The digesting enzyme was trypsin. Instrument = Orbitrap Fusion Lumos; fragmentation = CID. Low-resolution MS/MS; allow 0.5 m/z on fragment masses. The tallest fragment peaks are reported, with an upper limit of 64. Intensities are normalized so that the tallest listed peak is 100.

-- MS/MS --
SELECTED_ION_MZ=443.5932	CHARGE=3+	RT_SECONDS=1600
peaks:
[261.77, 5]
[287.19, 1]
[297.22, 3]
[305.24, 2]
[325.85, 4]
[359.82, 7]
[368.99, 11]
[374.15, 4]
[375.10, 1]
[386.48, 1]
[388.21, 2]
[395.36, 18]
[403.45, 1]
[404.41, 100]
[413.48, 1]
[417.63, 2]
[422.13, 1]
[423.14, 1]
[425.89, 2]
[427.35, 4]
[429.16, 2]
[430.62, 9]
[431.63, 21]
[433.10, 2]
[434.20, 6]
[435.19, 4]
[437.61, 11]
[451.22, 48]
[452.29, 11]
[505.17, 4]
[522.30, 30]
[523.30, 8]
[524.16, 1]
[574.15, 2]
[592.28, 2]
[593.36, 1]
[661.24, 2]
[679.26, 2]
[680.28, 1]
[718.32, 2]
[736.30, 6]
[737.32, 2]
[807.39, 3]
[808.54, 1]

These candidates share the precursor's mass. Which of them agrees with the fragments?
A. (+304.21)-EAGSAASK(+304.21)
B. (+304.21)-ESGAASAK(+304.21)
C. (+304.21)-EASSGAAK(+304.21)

Answer: C, (+304.21)-EASSGAAK(+304.21). Matching the b and y ions to the spectrum gives 5 for A, 9 for B and 13 for C.

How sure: 99%
Peak assignments:
261.77	y2(2+)
325.85	y4(2+)
368.99	b5(2+) or y5(2+)
395.36	b6-H2O(2+)
404.41	b6(2+)
430.62	b7-H2O(2+)
437.61	p-H2O(3+)
451.22	y1
452.29	y1 iso1
505.17	b2
522.30	y2
523.30	y2 iso1
592.28	b3
679.26	b4
680.28	b4 iso1
736.30	b5
807.39	b6
808.54	b6 iso1